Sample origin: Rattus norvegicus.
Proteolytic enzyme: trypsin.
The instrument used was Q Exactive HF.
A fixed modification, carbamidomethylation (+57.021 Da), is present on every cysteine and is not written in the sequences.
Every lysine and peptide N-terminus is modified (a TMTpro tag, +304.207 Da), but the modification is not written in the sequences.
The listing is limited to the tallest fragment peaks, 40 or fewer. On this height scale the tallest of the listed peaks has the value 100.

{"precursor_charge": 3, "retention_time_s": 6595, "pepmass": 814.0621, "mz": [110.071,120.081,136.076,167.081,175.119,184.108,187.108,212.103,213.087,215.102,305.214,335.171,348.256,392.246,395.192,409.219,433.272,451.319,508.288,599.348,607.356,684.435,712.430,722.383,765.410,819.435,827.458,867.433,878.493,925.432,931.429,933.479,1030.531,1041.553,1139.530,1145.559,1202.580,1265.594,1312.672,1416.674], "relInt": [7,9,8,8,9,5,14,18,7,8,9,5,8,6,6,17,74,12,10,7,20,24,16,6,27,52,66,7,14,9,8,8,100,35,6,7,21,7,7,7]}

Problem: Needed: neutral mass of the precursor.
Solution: 2439.164 Da, from (m/z − 1.00728) × 3.

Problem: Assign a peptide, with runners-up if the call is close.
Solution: QPS[Phospho]LDVDVGDPNPDVVSFR
Reliability: 0.99

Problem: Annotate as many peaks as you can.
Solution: 120.081 imm F | 175.119 y1 | 184.108 int PN-28 | 187.108 int VS | 212.103 int PN | 213.087 int DP | 215.102 int DV | 305.214 cleaved tag | 409.219 y3 | 433.272 b1 | 508.288 y4 | 599.348 b3-98 | 607.356 y5 | 712.430 b4-98 | 722.383 y6 | 819.435 y7 | 827.458 b5-98 | 925.432 b5 | 933.479 y8 | 1030.531 y9 | 1041.553 b7-98 | 1139.530 b7 | 1145.559 y10 | 1202.580 y11 | 1312.672 b10-98 | 1416.674 y13

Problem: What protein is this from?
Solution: Dual specificity calcium/calmodulin-dependent 3',5'-cyclic nucleotide phosphodiesterase 1B (Pde1b, Q01066), residues 463 to 481.

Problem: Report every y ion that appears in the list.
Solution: y1, y3, y4, y5, y6, y7, y8, y9, y10, y11 and y13.

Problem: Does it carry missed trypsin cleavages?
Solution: None.